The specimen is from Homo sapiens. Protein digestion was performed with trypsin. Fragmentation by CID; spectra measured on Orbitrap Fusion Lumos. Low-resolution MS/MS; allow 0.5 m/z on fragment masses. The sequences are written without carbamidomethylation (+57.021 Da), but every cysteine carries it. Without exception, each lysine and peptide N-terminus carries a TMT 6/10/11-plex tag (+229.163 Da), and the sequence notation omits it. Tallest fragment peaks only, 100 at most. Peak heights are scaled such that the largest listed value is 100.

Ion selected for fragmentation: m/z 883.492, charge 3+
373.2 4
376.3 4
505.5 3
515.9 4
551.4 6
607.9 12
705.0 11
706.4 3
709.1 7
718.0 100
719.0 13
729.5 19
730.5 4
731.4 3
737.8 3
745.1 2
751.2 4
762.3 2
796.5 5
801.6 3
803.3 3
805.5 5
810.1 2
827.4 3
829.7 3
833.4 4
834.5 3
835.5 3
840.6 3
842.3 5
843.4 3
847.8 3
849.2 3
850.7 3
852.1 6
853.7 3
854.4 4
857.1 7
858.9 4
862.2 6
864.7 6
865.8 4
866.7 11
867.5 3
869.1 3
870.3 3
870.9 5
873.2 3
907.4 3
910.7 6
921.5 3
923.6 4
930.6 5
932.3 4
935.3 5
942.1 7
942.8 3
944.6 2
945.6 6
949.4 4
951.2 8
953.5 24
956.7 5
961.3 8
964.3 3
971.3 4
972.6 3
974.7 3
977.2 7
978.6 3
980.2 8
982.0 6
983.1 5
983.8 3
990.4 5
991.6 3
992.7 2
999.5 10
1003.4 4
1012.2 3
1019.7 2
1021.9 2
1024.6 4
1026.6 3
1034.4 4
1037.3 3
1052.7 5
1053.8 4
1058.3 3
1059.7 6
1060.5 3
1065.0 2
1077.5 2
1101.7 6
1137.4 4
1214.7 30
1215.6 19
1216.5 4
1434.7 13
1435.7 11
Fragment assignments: 718.0 (y10++) | 1214.7 (b10) | 1215.6 (b10 M+1) | 729.5 (b5) | 1434.7 (y10) | 607.9 (b10++) | 1435.7 (y10 M+1) | 705.0 (b12++) | 980.2 (y6) | 1101.7 (b9) | 833.4 (y5) | 376.3 (y1) | 730.5 (b5 M+1) | 834.5 (y5 M+1)
Rank 1: ILMAAPGM[Oxidation]AIPPFIM[Oxidation]NTLEK (0.65); or ILM[Oxidation]AAPGMAIPPFIM[Oxidation]NTLEK (0.20)
Protein: Sideroflexin-1 (SFXN1, Q9H9B4)
Location: 234-253
Measured neutral mass: 2647.454 Da